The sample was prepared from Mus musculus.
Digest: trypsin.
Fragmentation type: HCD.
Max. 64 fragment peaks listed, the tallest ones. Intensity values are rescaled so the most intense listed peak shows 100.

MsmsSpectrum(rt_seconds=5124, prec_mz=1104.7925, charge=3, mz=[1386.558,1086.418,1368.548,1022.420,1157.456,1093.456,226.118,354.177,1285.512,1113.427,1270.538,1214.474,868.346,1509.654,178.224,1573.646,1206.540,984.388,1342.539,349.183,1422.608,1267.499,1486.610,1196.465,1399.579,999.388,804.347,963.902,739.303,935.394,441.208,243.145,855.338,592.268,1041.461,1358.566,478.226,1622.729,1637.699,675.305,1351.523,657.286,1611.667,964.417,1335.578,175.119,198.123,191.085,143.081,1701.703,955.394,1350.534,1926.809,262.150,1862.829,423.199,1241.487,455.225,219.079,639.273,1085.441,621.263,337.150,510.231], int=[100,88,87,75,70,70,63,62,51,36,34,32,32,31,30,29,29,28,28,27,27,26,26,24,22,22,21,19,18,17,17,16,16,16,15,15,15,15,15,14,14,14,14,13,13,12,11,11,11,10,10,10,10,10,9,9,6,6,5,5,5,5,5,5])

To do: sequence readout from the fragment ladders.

The precursor appears at m/z 1104.7925 with charge 3+; its neutral mass is 3311.356 Da.

y ladder from the C-terminus, baseline water + proton = 19.018:
y1 175.119: +156.101 = R
y2 262.150: +87.031 = S
y3 349.183: +87.033 = S
y4 478.226: +129.043 = E
y5 592.268: +114.042 = N
y6 739.303: +147.035 = M(+15.99)
y7 868.346: +129.043 = E
y8 999.388: +131.042 = M
y9 1086.418: +87.030 = S
y10 1157.456: +71.038 = A
y11 1270.538: +113.082 = L/I
y12 1399.579: +129.041 = E
y13 1486.610: +87.031 = S
y14 1573.646: +87.036 = S
y15 1701.703: +128.057 = Q
y17 1926.809: +225.106 = a gap consistent with P + Q
The gap from the last y ion to the whole peptide (MH+) is 1385.55, which corresponds to an unread stretch

b ions in order from the N-terminus, measured from a proton (1.007):
b2 219.079: +218.072 = a gap consistent with A + M(+15.99), or M + S
b? 855.338: +636.259 = an unread stretch
b? 984.388: +129.050 = E
b? 1113.427: +129.039 = E
b? 1214.474: +101.047 = T
b? 1285.512: +71.038 = A
b? 1386.558: +101.046 = T
b? 1611.667: +225.109 = a gap consistent with P + Q

Together the steps give [218.072 Da][636.259 Da]EETAT[225.109 Da]QSSELASMEM[+15.9949]NESSR, with each open stretch written as its mass. L = Leu or Ile.

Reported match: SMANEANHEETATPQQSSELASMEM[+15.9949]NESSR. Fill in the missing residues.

218.072: SM, 218.073 by calculation
636.259: ANEANH, 636.262 by calculation
225.109: PQ, 225.111 by calculation
The whole peptide comes to 3311.361 Da, against 3311.356 measured.

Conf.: 99%
Ion assignments: 175.119 y1, 191.085 a2, 198.123 int. PQ-CO, 219.079 b2, 226.118 int. PQ, 262.150 y2, 349.183 y3, 354.177 int. PQQ, 441.208 int. PQQS, 455.225 int. TPQQ, 478.226 y4, 592.268 y5, 657.286 int. PQQSSE, 675.305 y6-CH4SO, 739.303 y6, 804.347 y7-CH4SO, 855.338 b8, 868.346 y7, 935.394 y8-CH4SO, 955.394 y17-NH3++, 984.388 b9, 999.388 y8, 1022.420 y9-CH4SO, 1086.418 y9, 1093.456 y10-CH4SO, 1113.427 b10, 1157.456 y10, 1196.465 b11-H2O, 1206.540 y11-CH4SO, 1214.474 b11, 1267.499 b12-H2O, 1270.538 y11, 1285.512 b12, 1335.578 y12-CH4SO, 1358.566 a13, 1368.548 b13-H2O, 1386.558 b13, 1399.579 y12, 1422.608 y13-CH4SO, 1486.610 y13, 1509.654 y14-CH4SO, 1573.646 y14, 1611.667 b15, 1637.699 y15-CH4SO, 1701.703 y15, 1926.809 y17